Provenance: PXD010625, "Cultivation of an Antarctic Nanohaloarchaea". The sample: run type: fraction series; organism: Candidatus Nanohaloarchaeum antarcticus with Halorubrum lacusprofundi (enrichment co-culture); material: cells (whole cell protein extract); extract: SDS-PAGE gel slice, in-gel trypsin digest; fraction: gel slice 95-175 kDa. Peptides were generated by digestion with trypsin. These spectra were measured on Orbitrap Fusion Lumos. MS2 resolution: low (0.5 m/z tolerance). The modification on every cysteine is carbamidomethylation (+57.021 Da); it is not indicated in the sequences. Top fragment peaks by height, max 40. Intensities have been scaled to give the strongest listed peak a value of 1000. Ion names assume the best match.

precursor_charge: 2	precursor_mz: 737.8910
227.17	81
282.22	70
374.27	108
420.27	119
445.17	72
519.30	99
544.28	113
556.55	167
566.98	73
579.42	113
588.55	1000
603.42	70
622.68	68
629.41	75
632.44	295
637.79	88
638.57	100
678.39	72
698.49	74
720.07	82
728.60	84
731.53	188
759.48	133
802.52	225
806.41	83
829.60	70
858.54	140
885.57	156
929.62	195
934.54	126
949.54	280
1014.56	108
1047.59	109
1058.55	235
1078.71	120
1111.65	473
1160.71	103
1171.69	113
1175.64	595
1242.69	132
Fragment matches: 420.27 y4; 519.30 y5 +V; 632.44 y6 +L; 731.53 y7 +V; 802.52 y8 +A; 949.54 y9 +M(ox); 1078.71 y10 +E; 1175.64 y11 +P; 588.55 y11^2; 579.42 y11-18^2; 282.22 b3-18
Potential peptides:
1) LSVPEM(ox)AVLVGGMR (prob. 0.99)
Formula: C63H111N17O19S2; Intensity explained: 47%; Neutral mass: 1473.767 Da; Residues the ladder does not order: L1-V3, G11-R14